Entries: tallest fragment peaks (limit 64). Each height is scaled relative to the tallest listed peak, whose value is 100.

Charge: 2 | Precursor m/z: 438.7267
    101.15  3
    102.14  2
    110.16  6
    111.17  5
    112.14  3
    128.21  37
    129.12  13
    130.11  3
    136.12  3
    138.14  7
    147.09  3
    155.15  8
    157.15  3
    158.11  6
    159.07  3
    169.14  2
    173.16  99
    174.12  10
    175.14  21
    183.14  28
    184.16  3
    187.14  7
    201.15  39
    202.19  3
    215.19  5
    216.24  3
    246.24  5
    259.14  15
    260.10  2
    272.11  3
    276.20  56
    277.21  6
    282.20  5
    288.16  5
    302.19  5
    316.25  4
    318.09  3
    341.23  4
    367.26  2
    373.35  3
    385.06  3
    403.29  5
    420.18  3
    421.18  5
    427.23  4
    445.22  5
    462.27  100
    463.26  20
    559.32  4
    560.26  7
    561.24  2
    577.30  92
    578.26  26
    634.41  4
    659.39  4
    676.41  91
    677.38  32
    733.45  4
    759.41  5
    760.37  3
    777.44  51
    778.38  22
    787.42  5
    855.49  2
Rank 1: VTVDGETR - 99%
Chemical formula: C35H61N11O15; Calculated monoisotopic mass: 875.4349 Da; Error: +4.5 ppm; Cleavages seen: 6 of 7; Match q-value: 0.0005; Organism: Trypanosoma brucei; Neutral mass: 875.439 Da
Peak labels:
175.14 → y1
276.20 → y2
462.27 → y4
577.30 → y5
676.41 → y6
777.44 → y7
201.15 → b2
157.15 → y1-H2O
158.11 → y1-NH3
259.14 → y2-NH3
445.22 → y4-NH3
559.32 → y5-H2O
560.26 → y5-NH3
659.39 → y6-NH3
759.41 → y7-H2O
183.14 → b2-H2O
282.20 → b3-H2O
173.16 → a2
463.26 → y4+i
561.24 → y5-NH3+i
578.26 → y5+i
677.38 → y6+i
778.38 → y7+i

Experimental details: Species: Trypanosoma brucei. Biotin labelling (100 µM, 20 min), mitochondrial isolation, streptavidin bead pulldown, SDS-aided on-bead precipitation and trypsin digestion; nano-LC on a 65 cm CSH C18 column, Orbitrap Fusion Lumos, DDA with HCD and ion trap MS2. The sample: strain: procyclic form 29-13; material: mitochondrial extract; extract: streptavidin pulldown of biotinylated proteins; genotype: RESC6-TurboID, RESC14 RNAi. Digestion of the proteins employed trypsin. For these measurements the instrument was Orbitrap Fusion Lumos and fragmentation was done by HCD. Fragment m/z values are accurate only to about 0.5.